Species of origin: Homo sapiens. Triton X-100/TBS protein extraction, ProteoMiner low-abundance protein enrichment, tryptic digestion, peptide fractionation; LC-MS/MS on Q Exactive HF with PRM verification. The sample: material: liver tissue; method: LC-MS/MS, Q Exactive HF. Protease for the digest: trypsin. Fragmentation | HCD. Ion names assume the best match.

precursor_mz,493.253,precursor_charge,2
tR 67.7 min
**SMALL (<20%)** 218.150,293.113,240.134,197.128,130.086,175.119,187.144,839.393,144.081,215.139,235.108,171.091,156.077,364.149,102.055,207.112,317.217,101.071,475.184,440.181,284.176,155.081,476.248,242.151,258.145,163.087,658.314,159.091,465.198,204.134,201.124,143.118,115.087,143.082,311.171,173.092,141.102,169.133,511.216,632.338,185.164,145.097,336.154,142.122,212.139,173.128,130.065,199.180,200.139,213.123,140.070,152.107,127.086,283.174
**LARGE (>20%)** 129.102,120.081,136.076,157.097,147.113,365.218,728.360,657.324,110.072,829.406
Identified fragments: 102.055: imm E, 120.081: imm F, 129.102: a1, 130.086: y1-NH3, 136.076: imm Y, 145.097: internal TA-CO, 147.113: y1, 155.081: internal TA-H2O, 157.097: b1, 173.092: internal TA, 200.139: y2-H2O, 201.124: y2-NH3, 207.112: internal AY-CO, 218.150: y2, 235.108: internal AY, 240.134: b2-H2O, 258.145: b2, 293.113: internal YE, 311.171: b3-H2O, 336.154: internal TAY, 364.149: internal AYE, 365.218: y3, 440.181: internal YEF, 465.198: internal TAYE, 476.248: y4-H2O, 511.216: internal AYEF, 657.324: y5, 728.360: y6, 829.406: y7, 839.393: b7
Proposed sequence: (carb)-LTAYEFAK (confidence 99%)
Formula: C46H68N10O14 | Intensity explained: 68% | Backbone bonds with an ion: 6 of 7 | Source protein: Estradiol 17-beta-dehydrogenase 11 (HSD17B11, Q8NBQ5) | Position in protein: 51-58 | Protein's organism: Homo sapiens | Observed mass: 984.491 Da | Residues the ladder does not order: Y4-E5